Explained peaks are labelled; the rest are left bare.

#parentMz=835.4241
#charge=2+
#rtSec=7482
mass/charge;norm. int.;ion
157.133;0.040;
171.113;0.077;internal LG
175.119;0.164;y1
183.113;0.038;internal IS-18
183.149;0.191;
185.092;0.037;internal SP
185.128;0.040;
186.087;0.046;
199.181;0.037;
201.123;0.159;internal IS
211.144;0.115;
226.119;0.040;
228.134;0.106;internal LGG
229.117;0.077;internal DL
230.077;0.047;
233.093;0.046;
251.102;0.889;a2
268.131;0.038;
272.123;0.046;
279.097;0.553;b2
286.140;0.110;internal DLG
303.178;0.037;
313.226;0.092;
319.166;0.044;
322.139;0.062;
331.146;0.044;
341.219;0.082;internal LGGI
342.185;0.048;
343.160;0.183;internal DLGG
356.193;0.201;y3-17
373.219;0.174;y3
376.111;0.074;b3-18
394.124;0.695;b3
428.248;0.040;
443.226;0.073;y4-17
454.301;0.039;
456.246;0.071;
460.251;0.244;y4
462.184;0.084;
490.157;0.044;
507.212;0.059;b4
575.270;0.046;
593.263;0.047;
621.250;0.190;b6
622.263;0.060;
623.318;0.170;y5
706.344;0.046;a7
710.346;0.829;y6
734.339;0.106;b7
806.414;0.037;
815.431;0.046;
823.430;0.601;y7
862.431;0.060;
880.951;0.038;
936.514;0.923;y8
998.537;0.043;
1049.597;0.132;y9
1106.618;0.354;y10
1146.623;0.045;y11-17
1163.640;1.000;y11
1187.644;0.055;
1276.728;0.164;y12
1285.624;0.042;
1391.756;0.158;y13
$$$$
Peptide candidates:
* DYDLGGILISYSPTR - 0.99
Molecular formula: C75H116N18O25 | Monoisotopic mass: 1668.8359 Da | Error: -1.3 ppm | Protein: Branched-chain amino acid ABC transporter, periplasmic component (Rmet_5877, Q1LAU0) | Observed mass: 1668.834 Da | Residues the ladder does not order: D1-Y2, P13-T14

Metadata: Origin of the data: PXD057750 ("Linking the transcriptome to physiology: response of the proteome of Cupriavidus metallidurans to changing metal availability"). Sample organism: Cupriavidus metallidurans CH34. Sample conditions: medium: Tris-buffered mineral salt medium with sodium gluconate. Cleavage enzyme: trypsin. Instrument and fragmentation method: Orbitrap Exploris 480, HCD.